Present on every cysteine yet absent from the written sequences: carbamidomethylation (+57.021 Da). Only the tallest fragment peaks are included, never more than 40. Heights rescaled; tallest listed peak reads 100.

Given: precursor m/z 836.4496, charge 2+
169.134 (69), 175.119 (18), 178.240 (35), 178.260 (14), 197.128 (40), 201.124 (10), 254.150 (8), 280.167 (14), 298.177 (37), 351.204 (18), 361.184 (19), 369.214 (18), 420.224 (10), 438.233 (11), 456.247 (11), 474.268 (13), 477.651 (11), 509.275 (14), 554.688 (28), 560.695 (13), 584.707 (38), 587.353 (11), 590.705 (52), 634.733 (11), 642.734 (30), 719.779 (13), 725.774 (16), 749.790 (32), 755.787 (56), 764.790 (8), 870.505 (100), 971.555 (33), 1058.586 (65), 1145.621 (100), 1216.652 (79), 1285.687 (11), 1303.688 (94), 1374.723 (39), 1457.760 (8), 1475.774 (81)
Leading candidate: PVTASASSTPSVIIGER, probability 0.99
Molecular formula: C71H122N20O26; Calculated mass: 1670.8839 Da; Matched intensity: 71%; Cleavages seen: 12 of 16; Species: Moorella thermoacetica; Cleavage: one end was not made by the enzyme
Fragment ions: {"a2": 169.134, "y1": 175.119, "b2": 197.128, "VT internal": 201.124, "b3-18": 280.167, "b3": 298.177, "b4-18": 351.204, "y3": 361.184, "b4": 369.214, "b5-18": 438.233, "b5": 456.247, "y4": 474.268, "b6-18": 509.275, "y5": 587.353, "y8": 870.505, "y9": 971.555, "y10": 1058.586, "y11": 1145.621, "y12": 1216.652, "y13-18": 1285.687, "y13": 1303.688, "y14": 1374.723, "y15-18": 1457.760, "y15": 1475.774}

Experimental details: Organism(s): Moorella thermoacetica ATCC 39073. Sample conditions: strain: ATCC 39073. Proteolysis: trypsin. MS/MS on Orbitrap Fusion Lumos, fragmentation by HCD.